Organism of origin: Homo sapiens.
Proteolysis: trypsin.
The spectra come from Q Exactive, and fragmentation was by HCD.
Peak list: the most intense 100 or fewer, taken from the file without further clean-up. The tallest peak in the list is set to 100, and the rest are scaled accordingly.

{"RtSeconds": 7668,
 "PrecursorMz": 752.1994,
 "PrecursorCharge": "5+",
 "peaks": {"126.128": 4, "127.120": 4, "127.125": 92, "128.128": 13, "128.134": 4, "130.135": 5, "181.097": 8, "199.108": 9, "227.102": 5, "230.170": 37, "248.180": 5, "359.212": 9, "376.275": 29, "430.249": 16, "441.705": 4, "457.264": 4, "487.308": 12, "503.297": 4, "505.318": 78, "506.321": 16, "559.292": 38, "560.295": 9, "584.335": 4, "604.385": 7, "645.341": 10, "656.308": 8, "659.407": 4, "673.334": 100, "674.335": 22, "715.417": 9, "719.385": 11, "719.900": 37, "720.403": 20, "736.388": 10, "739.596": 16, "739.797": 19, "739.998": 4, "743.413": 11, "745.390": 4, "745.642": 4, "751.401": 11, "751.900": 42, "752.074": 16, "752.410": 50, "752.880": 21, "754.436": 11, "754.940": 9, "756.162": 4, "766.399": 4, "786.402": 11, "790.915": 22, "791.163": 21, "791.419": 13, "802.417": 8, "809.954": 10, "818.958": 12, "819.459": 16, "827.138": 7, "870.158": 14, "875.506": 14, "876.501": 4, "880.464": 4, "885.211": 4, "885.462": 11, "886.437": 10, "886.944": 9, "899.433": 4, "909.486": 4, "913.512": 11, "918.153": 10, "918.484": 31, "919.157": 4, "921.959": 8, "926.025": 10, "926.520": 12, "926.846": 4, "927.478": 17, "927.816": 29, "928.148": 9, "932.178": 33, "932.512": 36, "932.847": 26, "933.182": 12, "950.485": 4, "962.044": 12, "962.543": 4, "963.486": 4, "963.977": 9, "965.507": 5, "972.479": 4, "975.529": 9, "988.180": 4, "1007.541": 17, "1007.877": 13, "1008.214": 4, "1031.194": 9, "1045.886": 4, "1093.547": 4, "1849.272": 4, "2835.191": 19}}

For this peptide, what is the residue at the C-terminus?
K = lysine.

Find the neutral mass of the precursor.
3755.961 Da, found by subtracting 1.00728 from the m/z and multiplying the difference by 5.

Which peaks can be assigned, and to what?
reporter 126.13, reporter 127.12, reporter 127.13, reporter 128.13, reporter 128.13, reporter 130.14, intact tag 230.17, b1 359.21, y1 376.28, b2 430.25, y2-H2O 487.31, y2 505.32, y2 iso1 506.32, b3 559.29, b3 iso1 560.30, y3 604.39, a4 645.34, b4-NH3 656.31, b4 673.33, b4 iso1 674.34, y4-H2O 715.42, internal EEK[TMT6plex]E 745.39, b10 2+ 786.40, y5 880.46, b12 2+ 886.44, b12 2+ iso1 886.94, b6 899.43, y6-CH4SO 913.51, b13 2+ 921.96, b21 3+ 927.48, b21 3+ iso1 927.82, b21 3+ iso2 928.15, b14-H2O 2+ 963.49, b14-NH3 2+ 963.98, b14 2+ 972.48, b16 2+ 1093.55

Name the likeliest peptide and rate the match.
[TMT6plex]-EAENPEGEEK[TMT6plex]EAATLEVERPLPM[Oxidation]EVEK[TMT6plex]
P(correct): 0.90
Lower-ranked matches: none

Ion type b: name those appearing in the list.
b1, b2, b3, b4, b6, b10, b12, b13, b14, b16 and b21.

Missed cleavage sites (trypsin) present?
missed=1; after K10.

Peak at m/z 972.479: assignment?
m/z 972.479 is assigned as b14 2+, that is, the first 14 residues (EAENPEGEEKEAAT), charge 2+.

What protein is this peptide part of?
Hepatoma-derived growth factor (HDGF, P51858), residues 171 to 197.